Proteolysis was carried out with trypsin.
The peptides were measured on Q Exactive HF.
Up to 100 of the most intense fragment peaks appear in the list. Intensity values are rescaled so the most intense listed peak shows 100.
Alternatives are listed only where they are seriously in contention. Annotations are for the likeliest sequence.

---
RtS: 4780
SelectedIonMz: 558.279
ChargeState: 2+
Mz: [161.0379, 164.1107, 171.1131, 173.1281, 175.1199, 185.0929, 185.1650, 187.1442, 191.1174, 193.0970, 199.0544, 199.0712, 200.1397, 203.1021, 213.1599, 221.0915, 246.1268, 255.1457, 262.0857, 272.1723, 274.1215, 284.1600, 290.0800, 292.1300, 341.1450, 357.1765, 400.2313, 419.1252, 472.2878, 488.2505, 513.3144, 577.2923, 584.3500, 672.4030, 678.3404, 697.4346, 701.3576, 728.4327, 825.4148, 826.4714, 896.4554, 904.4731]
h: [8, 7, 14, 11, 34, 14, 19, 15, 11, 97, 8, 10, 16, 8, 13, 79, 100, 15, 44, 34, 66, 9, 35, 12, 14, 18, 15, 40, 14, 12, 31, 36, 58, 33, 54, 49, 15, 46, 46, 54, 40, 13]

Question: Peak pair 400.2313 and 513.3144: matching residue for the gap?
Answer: The two peaks differ by 113.0831; this matches leucine or isoleucine (L/I), residue mass 113.0841.

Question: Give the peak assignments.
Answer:
175.1199 y(1) +R
272.1723 y(2) +P
400.2313 y(3) +Q
513.3144 y(4) +L
584.3500 y(5) +A
697.4346 y(6) +L
826.4714 y(7) +E
290.0800 b(2) +C(cam)E
419.1252 b(3) +E
255.1457 y(2)-NH3
262.0857 a(2)

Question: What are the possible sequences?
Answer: C(cam)EELALQPR
Conf.: 0.99

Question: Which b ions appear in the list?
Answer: b2 and b3.